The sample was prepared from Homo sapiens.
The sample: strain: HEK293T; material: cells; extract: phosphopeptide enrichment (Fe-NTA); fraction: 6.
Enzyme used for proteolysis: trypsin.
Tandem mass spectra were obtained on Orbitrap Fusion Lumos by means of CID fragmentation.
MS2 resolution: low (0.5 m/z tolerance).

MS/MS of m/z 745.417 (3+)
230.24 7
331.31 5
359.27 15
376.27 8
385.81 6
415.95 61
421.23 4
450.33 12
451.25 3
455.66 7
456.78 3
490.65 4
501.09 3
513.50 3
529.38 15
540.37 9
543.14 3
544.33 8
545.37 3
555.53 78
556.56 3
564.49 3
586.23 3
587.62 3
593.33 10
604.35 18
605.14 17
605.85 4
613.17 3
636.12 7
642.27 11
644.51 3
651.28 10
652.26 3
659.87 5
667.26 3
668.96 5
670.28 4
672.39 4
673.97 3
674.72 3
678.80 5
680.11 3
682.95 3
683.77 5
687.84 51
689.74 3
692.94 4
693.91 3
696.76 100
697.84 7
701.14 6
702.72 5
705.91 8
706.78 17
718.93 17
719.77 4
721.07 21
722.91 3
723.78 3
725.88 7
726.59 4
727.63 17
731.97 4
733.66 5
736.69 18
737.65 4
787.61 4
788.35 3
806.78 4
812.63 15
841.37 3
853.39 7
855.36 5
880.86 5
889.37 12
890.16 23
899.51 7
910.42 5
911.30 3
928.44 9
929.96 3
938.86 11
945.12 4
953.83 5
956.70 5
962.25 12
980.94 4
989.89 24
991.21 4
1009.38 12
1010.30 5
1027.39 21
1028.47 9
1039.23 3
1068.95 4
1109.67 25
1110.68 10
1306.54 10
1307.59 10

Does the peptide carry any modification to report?
Yes. Present: a TMT 6/10/11-plex tag on the N-terminus, phosphorylation on S11, a TMT 6/10/11-plex tag on K13 and a TMT 6/10/11-plex tag on K14.

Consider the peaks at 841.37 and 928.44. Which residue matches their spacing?
The interval measures 87.07 and matches serine (S), residue mass 87.03.

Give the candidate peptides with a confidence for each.
[TMT6plex]-EPGEQASVPLS[Phospho]PK[TMT6plex]K[TMT6plex] (confident)

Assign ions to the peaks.
y6-H3PO4++ at 555.53, y3++ at 415.95, y6-H3PO4 at 1109.67, y12++ at 890.16, b8 at 1027.39, y6++ at 604.35, b1 or y1-NH3 at 359.27, y11-H3PO4++ or y3-H2O at 812.63, b8-H2O at 1009.38, y4-H3PO4++ at 450.33, y13++ at 938.86, b4 at 642.27, b11-H3PO4 or y7 at 1306.54, b7 at 928.44, b8 iso1 at 1028.47, y1 at 376.27, y4-H3PO4 at 899.51, b8-H2O iso1 at 1010.30, b6 at 841.37

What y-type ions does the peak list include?
y1, y3, y6, y12 and y13.

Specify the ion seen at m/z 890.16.
The ion y12++ gives the peak at m/z 890.16; it corresponds to the last 12 residues (GEQASVPLSPKK), charge 2+.